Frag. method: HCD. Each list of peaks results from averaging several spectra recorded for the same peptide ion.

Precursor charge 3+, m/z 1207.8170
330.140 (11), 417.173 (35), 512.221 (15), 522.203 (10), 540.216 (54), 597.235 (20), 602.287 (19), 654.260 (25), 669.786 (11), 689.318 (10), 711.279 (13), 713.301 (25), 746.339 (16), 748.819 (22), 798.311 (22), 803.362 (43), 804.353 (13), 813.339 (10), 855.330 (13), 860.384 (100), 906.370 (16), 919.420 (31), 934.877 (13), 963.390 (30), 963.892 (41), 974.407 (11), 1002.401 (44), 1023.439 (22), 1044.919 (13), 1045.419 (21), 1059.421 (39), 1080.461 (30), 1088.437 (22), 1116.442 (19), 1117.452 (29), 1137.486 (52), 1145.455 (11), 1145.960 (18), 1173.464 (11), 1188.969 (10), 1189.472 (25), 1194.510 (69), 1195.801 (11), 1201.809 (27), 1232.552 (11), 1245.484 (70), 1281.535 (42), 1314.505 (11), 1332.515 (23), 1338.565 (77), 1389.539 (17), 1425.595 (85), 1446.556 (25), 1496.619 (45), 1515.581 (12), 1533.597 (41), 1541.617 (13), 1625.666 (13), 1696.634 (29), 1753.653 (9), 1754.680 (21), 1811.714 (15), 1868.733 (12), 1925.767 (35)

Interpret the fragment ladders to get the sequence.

The precursor is at m/z 1207.8170, its charge is 3+, and its neutral mass is 3620.429 Da.

y ladder as read from the C-terminus, with water plus a proton (19.018) as the base:
y(n) 330.140: +311.122 = unidentified residues
y(n) 417.173: +87.033 = S
y(n) 602.287: +185.114 = maybe G + K; order not shown
y(n) 689.318: +87.031 = S
y(n) 746.339: +57.021 = G
y(n) 803.362: +57.023 = G
y(n) 860.384: +57.022 = G
y(n) 1023.439: +163.055 = Y
y(n) 1080.461: +57.022 = G
y(n) 1137.486: +57.025 = G
y(n) 1194.510: +57.024 = G
y(n) 1281.535: +87.025 = S
y(n) 1338.565: +57.030 = G
y(n) 1425.595: +87.030 = S
y(n) 1496.619: +71.024 = A
y(n) 1625.666: +129.047 = E
y(n) 1811.714: +186.048 = maybe A + D, or E + G; order not shown
y(n) 1868.733: +57.019 = G
y(n) 1925.767: +57.034 = G
Delta mass, final y ion to intact peptide (MH+): 1695.67 = unidentified residues

b series (read from the N-terminus; start 1.007, a proton):
b(n) 540.216: +539.209 = unidentified residues
b(n) 597.235: +57.019 = G
b(n) 654.260: +57.025 = G
b(n) 711.279: +57.019 = G
b(n) 798.311: +87.032 = S
b(n) 855.330: +57.019 = G
b(n) 1002.401: +147.071 = F
b(n) 1059.421: +57.020 = G
b(n) 1116.442: +57.021 = G
b(n) 1245.484: +129.042 = E
b(n) 1332.515: +87.031 = S
b(n) 1389.539: +57.024 = G
b(n) 1446.556: +57.017 = G
b(n) 1533.597: +87.041 = S

Given the precursor mass, the b ion at 1533.597 and the y ion at 1925.767 break bonds that are 163.08 apart: Y

Result: [539.209]GGGSGFGGESGGSYGG[186.048]EASGSGGGYGGGS[185.114]S[311.122], incomplete where a mass is shown.

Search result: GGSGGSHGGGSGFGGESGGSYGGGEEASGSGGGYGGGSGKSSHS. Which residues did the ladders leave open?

539.209 Da is GGSGGSH, whose residues add up to 539.209.
186.048 Da is GE, whose residues add up to 186.064.
185.114 Da is GK, whose residues add up to 185.116.
311.122 Da is SHS, whose residues add up to 311.123.
Peptide mass: 3620.429 Da (calculated).

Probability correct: 99%
Peak identities: y3 (330.140); y4 (417.173); y6 (602.287); y7 (689.318); y8 (746.339); y9 (803.362); y10 (860.384); y11 (1023.439); y11++ (512.221); y12 (1080.461); y13 (1137.486); y14 (1194.510); y15 (1281.535); y16 (1338.565); y16++ (669.786); y17 (1425.595); y17++ (713.301); y18 (1496.619); y18++ (748.819); y19 (1625.666); y19++ (813.339); y21 (1811.714); y21++ (906.370); y22 (1868.733); y22++ (934.877); y23 (1925.767); y23++ (963.390); y24++ (1044.919); y25++ (1088.437); y27++ (1145.455); y28++ (1188.969); y37++ (1541.617); b7 (540.216); b8 (597.235); b9 (654.260); b10 (711.279); b11 (798.311); b12 (855.330); b13 (1002.401); b14 (1059.421); b15 (1116.442); b16 (1245.484); b17 (1332.515); b18 (1389.539); b19 (1446.556); b20 (1533.597); b21 (1696.634); b22 (1753.653); b7-H2O (522.203); b17-H2O (1314.505); b20-H2O (1515.581); a13 (974.407); parent-H2O+++ (1201.809); y9 iso1 (804.353); y23++ iso1 (963.892); y24++ iso1 (1045.419); y27++ iso1 (1145.960); y28++ iso1 (1189.472)